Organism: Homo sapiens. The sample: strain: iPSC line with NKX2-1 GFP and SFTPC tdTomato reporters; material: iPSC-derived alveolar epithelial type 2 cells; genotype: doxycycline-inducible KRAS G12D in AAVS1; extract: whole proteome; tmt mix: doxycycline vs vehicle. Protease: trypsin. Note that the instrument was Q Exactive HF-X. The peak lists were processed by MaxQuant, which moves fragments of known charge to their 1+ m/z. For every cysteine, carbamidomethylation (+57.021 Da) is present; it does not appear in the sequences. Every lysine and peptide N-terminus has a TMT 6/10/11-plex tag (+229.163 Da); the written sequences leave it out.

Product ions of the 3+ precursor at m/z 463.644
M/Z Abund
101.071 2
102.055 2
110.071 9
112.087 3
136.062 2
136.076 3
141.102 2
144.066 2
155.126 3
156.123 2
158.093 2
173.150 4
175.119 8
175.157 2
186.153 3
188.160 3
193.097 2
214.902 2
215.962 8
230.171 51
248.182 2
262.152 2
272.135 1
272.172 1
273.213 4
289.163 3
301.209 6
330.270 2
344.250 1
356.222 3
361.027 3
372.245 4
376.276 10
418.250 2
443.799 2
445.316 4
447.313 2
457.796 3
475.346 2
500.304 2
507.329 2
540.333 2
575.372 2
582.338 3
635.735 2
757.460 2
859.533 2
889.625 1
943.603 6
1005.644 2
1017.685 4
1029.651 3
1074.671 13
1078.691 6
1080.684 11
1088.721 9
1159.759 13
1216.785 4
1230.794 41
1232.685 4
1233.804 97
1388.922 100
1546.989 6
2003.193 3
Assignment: AAQGKVK
Conf.: fairly confident, 90%
Modifications: only the fixed ones | Formula: C54[13C]12H116N13[15N]3O15 | Intensity explained: 40% | Bond coverage: 5 of 6 | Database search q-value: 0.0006 | Taxon: Homo sapiens | Observed mass: 1387.910 Da | Order not shown by the fragments: G4-K5
Annotated peaks:
| m/z | ion |
|---|---|
| 376.276 | y1 |
| 475.346 | y2 |
| 889.625 | y4 |
| 445.316 | y4(2+) |
| 1017.685 | y5 |
| 1088.721 | y6 |
| 301.209 | b1 |
| 372.245 | b2 |
| 500.304 | b3 |
| 457.796 | b5(2+) |
| 507.329 | b6(2+) |
| 273.213 | a1 |
| 344.250 | a2 |
| 1388.922 | prec |
| 101.071 | Imm-Q |
| 230.171 | tag ion |